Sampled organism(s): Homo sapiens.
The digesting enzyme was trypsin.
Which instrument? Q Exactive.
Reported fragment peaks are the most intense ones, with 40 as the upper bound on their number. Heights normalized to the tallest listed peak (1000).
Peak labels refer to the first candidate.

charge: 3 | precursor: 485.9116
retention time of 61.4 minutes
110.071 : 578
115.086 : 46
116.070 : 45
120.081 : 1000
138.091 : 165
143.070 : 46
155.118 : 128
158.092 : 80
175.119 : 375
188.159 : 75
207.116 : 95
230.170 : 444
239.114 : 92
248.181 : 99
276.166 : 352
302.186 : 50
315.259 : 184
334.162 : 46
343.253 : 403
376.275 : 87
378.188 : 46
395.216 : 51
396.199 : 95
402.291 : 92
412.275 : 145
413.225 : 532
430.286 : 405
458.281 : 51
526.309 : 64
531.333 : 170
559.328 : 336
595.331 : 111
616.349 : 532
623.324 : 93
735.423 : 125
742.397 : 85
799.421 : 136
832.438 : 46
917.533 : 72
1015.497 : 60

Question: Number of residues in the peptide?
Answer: It contains 10 residues.

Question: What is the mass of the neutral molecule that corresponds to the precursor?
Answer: Take the m/z, subtract 1.00728, multiply what remains by 3, and you get 1454.713 Da.

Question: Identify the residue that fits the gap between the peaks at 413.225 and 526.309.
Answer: The residue matching the gap of 113.084 is leucine or isoleucine (L/I), residue mass 113.084.

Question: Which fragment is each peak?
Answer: 175.12 = y1+, 276.17 = y2+, 413.23 = y3+, 207.12 = y3++, 526.31 = y4+, 343.25 = b1+, 430.29 = b2+, 559.33 = b3+, 616.35 = b4+, 158.09 = y1-NH3+, 395.22 = y3-H2O+, 396.20 = y3-NH3+, 595.33 = y5-H3PO4+, 742.40 = y6-H3PO4+, 799.42 = y7-H3PO4+, 1015.50 = y9-H3PO4+, 412.28 = b2-H2O+, 832.44 = b6-H3PO4+, 315.26 = a1+, 402.29 = a2+, 531.33 = a3+, 239.11 = int HT, 110.07 = Imm-H, 120.08 = Imm-F, 230.17 = tag ion

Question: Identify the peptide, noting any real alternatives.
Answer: [+229.1629]-LSEGFS[+79.9663]IHTR
Match confidence: 0.99

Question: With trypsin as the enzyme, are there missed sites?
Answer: Zero.